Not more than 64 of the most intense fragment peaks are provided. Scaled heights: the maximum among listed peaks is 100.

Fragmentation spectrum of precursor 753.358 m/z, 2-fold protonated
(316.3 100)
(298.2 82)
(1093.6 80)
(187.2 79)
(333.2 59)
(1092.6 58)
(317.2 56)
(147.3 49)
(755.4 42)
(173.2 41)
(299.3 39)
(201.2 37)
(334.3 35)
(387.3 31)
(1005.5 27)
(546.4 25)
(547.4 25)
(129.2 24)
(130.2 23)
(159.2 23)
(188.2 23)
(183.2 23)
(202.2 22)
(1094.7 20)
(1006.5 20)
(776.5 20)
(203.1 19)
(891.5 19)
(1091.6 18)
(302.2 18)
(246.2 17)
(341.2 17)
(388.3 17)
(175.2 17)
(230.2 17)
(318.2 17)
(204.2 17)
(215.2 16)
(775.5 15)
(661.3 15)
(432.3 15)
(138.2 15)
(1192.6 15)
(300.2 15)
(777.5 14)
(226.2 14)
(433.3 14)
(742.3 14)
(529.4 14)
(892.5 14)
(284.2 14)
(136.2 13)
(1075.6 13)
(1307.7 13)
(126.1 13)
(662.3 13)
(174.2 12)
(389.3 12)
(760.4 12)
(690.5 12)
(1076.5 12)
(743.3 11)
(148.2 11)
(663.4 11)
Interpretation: LSDVSNDNDNVSVK
ID confidence: very strong, 99%
Theoretical neutral mass: 1504.7005 Da; Explained intensity: 35%; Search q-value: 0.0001; Protein match: Leucine-rich repeat-containing protein DDB_G0290503 (LOC113219404, A0A7M7SSA8); Position in protein: 446-459; Protein's organism: Apis mellifera
Matched peaks:
y1-H2O	129.2
y1	147.3
a2	173.2
b2-H2O	183.2
b2	201.2
y2	246.2
b3-H2O	298.2
b3	316.3
y3	333.2
a4	387.3
y4	432.3
y5-NH3	529.4
y5	546.4
y6	661.3
y7	775.5
y10	1091.6

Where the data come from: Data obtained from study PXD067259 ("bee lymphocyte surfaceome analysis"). Sample: Apis mellifera. Sample details: material: hemocytes; extract: cell-surface tryptic shaving peptides. Cleavage enzyme: trypsin. Measured on Orbitrap Exploris 240 (HCD). The fragment scans are low resolution (about ±0.5 m/z).